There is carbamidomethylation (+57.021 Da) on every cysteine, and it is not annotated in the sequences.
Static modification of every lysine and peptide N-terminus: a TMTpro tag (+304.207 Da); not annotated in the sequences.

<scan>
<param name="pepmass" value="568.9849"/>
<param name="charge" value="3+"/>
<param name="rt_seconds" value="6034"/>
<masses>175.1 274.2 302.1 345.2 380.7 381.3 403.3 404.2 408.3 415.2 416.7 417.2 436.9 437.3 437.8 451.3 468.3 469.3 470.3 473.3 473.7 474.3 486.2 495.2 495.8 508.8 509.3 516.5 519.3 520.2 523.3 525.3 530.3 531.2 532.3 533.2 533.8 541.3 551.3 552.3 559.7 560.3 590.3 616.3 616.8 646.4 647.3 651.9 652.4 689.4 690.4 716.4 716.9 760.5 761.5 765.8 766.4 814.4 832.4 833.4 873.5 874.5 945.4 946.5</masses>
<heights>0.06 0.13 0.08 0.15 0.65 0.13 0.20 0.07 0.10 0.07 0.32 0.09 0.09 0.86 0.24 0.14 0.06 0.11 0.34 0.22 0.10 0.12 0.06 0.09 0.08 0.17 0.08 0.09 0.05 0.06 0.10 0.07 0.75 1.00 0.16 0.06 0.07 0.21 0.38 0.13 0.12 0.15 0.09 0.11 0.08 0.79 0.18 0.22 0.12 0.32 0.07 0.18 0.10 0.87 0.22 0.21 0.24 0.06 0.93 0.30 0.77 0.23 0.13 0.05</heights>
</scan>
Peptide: VWVALWDGAEVR (very strong, 99%)
Modifications: only the fixed ones
Elemental formula: C74[13C]7H122N18[15N]2O20
Precursor mass error: +0.5 ppm
Explained intensity: 70%
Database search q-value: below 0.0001
Protein: Gluconolactonase (KY5_6809, A0A291QJX4)
Residues: 206-217
Measured neutral mass: 1703.933 Da
Order not fixed by the main ion series: V1-W2
Annotated peaks: 175.1 = y1; 274.2 = y2; 380.7 = b4++; 403.3 = y3; 416.7 = y7++; 437.3 = b5++; 473.3 = y8++; 474.3 = y4; 508.8 = y9++; 530.3 = b6++; 531.2 = y5; 532.3 = y5 isotope; 590.3 = b2; 616.3 = b8++; 646.4 = y6; 647.3 = y6 isotope; 689.4 = b3; 690.4 = b3 isotope; 716.4 = b10++; 760.5 = b4; 761.5 = b4 isotope; 766.4 = b11++; 814.4 = y7-H2O; 832.4 = y7; 833.4 = y7 isotope; 873.5 = b5; 874.5 = b5 isotope; 945.4 = y8; 946.5 = y8 isotope

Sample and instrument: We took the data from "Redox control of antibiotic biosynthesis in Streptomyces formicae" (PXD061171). Sample from Streptomyces formicae. Sample conditions: material: whole-cell biomass; medium: SFM agar; time: 5 days growth. The proteins underwent trypsin digestion. Measured on Orbitrap Eclipse (CID). Expect fragment mass errors of up to 0.5 m/z.